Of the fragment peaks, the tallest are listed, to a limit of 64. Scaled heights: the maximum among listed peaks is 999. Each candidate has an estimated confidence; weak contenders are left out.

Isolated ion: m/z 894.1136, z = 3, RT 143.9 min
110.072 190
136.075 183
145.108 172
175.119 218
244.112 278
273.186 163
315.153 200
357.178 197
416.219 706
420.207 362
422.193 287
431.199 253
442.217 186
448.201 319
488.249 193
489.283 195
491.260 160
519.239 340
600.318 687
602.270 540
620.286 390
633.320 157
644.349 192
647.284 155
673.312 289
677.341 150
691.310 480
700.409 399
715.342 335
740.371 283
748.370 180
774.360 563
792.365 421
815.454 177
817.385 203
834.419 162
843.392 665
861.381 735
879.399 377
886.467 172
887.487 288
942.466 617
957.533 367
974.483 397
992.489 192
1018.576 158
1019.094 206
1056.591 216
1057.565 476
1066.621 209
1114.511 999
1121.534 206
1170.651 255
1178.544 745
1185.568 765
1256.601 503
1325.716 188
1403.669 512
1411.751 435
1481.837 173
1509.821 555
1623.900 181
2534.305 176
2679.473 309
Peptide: (itraq4)-DGMATATSIEGVFAAGDVQDYVYR
Estimated confidence: probable, 90%
Error: +21.7 ppm | Share of listed intensity explained: 56% | Cleavages seen: 18 of 23 | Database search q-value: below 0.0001 | Protein: Thioredoxin reductase (trxB, A0A2W1KTR6) | Residues: 274-297 | Taxon: Acidithiobacillus ferrooxidans | Precursor neutral mass: 2679.319 Da | Stretches of unproven order: D1-M3, G16-D17, Y21-Y23
Interpreted peaks: 1114.511 is y9, 1185.568 is y10, 1178.544 is b11, 861.381 is b8-H2O, 600.318 is y4, 843.392 is y6, 942.466 is y7, 774.360 is b7-H2O, 602.270 is b5-H2O, 1403.669 is y12, 1256.601 is y11, 691.310 is b6, 792.365 is b7, 974.483 is b9-H2O, 620.286 is b5, 879.399 is b8, 420.207 is a3, 519.239 is b4, 715.342 is y5, 448.201 is b3, 673.312 is b6-H2O, 175.119 is y1, 1121.534 is b10, 992.489 is b9, 136.075 is imm Y, 145.108 is whole tag

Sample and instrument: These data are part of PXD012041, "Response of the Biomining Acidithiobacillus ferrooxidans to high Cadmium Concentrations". Sample source (organism): Acidithiobacillus ferrooxidans ATCC 53993. Conditions of this sample: strain: ATCC 53993; material: cells; itraq mix: control (114), adapted to 100 mM CdSO4 (115), 60 min shock in 75 mM CdSO4 (116). The peptides result from digestion with trypsin. Acquired on TripleTOF 5600.